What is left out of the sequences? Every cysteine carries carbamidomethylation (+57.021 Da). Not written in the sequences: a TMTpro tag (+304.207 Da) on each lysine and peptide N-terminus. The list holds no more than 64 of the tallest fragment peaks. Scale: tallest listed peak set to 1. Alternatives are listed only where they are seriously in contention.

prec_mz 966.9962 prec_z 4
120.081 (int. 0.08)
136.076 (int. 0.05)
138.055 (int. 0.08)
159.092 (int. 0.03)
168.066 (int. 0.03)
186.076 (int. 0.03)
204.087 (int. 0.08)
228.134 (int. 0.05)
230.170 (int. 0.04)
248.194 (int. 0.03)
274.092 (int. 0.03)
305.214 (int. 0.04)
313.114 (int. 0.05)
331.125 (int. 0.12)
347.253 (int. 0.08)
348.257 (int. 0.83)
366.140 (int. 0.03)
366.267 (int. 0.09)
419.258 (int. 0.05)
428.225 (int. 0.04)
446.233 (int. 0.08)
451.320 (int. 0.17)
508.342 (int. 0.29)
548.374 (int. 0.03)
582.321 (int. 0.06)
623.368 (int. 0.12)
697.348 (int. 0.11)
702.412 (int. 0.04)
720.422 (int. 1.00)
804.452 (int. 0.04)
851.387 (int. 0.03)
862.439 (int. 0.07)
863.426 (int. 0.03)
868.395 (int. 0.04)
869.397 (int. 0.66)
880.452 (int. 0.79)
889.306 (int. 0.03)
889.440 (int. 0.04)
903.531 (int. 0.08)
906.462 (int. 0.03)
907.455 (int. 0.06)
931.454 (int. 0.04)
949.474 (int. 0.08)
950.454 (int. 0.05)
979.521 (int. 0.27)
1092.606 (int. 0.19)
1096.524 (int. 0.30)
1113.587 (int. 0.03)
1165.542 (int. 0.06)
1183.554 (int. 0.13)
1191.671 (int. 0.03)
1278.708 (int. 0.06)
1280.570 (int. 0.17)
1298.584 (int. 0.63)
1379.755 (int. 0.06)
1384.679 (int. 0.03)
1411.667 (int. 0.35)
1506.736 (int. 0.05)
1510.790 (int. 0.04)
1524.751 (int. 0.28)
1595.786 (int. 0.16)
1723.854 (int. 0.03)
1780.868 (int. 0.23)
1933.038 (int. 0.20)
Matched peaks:
451.320	y(1)
508.342	y(2)
623.368	y(3)
720.422	y(4)
880.452	y(5)
979.521	y(6)
1092.606	y(7)
1191.671	y(8)
1278.708	y(9)
1379.755	y(10)
1510.790	y(11)
419.258	b(1)
582.321	b(2)
697.348	b(3)
869.397	b(5)
1096.524	b(7)
1183.554	b(8)
1298.584	b(9)
1411.667	b(10)
1524.751	b(11)
1595.786	b(12)
1723.854	b(13)
1780.868	b(14)
702.412	y(4)-H2O
862.439	y(5)-H2O
863.426	y(5)-NH3
851.387	b(5)-H2O
950.454	b(6)-H2O
1165.542	b(8)-H2O
1280.570	b(9)-H2O
1506.736	b(11)-H2O
228.134	internal-VQ
313.114	internal-QSD-H2O
331.125	internal-QSD
120.081	immonium F
136.076	immonium Y
305.214	intact tag
Suggested sequence: NYDGDVQSDILAQGFGSLGLMTSVLVCPDGK, 0.99
Precursor mass error: -0.4 ppm | Intensity explained: 76% | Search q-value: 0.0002 | Measured neutral mass: 3863.956 Da

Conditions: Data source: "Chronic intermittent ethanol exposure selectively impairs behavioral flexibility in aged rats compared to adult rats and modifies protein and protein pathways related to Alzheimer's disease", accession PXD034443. The analysed material came from Rattus norvegicus. The peptides come from proteins digested with trypsin. Instrument for these spectra: Q Exactive HF.